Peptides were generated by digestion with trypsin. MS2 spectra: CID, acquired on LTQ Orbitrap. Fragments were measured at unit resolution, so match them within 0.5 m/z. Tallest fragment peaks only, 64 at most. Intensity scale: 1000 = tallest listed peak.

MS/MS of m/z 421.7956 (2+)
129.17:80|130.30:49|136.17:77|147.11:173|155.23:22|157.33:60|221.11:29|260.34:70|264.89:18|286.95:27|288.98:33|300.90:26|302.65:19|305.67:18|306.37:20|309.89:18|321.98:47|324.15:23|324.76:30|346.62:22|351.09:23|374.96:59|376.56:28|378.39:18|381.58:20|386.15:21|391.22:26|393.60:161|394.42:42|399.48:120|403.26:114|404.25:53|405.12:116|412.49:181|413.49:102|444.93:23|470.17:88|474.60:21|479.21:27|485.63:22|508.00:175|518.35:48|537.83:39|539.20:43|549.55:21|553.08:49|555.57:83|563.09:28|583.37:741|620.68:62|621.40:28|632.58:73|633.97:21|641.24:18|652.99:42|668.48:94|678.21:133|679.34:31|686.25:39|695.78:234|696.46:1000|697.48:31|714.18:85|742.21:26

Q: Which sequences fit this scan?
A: RIVTLLK
Posterior probability: 99%

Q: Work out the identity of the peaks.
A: 147.11 [y1]; 470.17 [b4]; 583.37 [b5]; 696.46 [b6]; 668.48 [y6-18 or a6]; 697.48 [b6 M+1]

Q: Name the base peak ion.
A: m/z 696.46 is assigned as b6, that is, the first 6 residues (RIVTLL), charge 1+.

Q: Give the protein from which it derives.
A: Amidophosphoribosyltransferase (purF, A0A2T5IIH2), residues 369 to 375.